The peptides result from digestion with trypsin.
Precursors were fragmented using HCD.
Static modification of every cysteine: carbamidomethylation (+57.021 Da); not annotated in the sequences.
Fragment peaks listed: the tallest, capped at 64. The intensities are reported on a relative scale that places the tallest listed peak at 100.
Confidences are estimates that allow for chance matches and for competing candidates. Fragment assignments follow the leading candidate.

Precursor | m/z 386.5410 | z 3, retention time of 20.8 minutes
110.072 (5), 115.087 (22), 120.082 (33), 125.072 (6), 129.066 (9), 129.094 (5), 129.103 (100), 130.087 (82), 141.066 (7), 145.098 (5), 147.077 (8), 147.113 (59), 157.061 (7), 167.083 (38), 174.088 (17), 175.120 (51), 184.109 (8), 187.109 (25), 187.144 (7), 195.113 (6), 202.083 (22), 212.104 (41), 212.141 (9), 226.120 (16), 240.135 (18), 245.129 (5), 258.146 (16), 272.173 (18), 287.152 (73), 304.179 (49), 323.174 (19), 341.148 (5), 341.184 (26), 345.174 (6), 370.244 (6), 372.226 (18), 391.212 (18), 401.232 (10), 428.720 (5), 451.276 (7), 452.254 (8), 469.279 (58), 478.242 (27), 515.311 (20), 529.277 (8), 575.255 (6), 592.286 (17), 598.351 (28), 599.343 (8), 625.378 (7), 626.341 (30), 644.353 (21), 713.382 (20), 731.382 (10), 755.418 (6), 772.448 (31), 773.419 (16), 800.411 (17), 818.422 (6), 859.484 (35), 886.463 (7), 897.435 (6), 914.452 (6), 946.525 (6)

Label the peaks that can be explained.
| m/z | ion |
|---|---|
| 147.113 | y1 +K |
| 372.226 | y3 +PQ |
| 469.279 | y4 +P |
| 625.378 | y5 +R |
| 772.448 | y6 +F |
| 859.484 | y7 +S |
| 946.525 | y8 +S |
| 212.104 | b2 +PN |
| 345.174 | b6²⁺ |
| 129.103 | y1-H2O |
| 130.087 | y1-NH3 |
| 258.146 | y2-NH3 |
| 452.254 | y4-NH3 |
| 755.418 | y6-NH3 |
| 184.109 | a2 |
| 323.174 | int(PPQ) |
| 391.212 | int(SFR) |
| 401.232 | int(FRP) |
| 478.242 | int(SSFR) |
| 120.082 | immonium F |

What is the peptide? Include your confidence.
PNSSFRPPQK (confidence 0.99)

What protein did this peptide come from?
Serine/threonine-protein kinase PAK 6 (PAK6, Q9NQU5), residues 287 to 296.